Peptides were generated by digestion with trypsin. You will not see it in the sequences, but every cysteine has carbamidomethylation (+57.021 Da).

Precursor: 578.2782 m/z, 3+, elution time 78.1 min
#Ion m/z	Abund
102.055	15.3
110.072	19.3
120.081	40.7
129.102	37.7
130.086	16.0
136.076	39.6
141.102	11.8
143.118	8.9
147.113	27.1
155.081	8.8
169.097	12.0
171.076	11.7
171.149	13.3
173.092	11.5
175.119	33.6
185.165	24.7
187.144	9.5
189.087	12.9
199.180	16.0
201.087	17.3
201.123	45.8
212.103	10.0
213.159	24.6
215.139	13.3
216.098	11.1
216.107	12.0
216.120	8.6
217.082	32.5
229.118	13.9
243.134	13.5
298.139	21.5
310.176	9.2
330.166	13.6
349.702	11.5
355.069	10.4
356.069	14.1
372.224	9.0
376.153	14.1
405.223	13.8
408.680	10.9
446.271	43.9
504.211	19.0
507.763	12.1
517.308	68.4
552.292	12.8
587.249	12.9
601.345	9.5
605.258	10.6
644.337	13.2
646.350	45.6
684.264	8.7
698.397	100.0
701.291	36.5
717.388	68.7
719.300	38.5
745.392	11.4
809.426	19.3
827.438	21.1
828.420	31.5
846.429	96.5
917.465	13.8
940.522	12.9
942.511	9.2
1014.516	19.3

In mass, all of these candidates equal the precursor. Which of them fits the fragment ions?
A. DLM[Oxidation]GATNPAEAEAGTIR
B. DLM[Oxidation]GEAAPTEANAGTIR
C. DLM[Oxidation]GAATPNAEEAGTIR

Answer: A
In terms of matched b and y ions, the counts are 14 for A, 5 for B and 8 for C.

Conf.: confident, 99%
Fragment annotation:
m/z 102.055: imm(E)
m/z 141.102: int PA-CO
m/z 155.081: int AT-H2O
m/z 169.097: int PA
m/z 173.092: int AT
m/z 175.119: y1
m/z 187.144: int TI-CO
m/z 201.087: int AE
m/z 201.123: a2
m/z 212.103: int NP
m/z 215.139: int TI
m/z 216.098: int TN
m/z 229.118: b2
m/z 298.139: int PAE
m/z 372.224: y3-NH3
m/z 376.153: b3
m/z 446.271: y4
m/z 504.211: b5
m/z 507.763: y10(2+)
m/z 517.308: y5
m/z 587.249: b6-H2O
m/z 605.258: b6
m/z 646.350: y6
m/z 701.291: b7-H2O
m/z 717.388: y7
m/z 719.300: b7
m/z 828.420: y8-H2O
m/z 846.429: y8
m/z 917.465: y9
m/z 1014.516: y10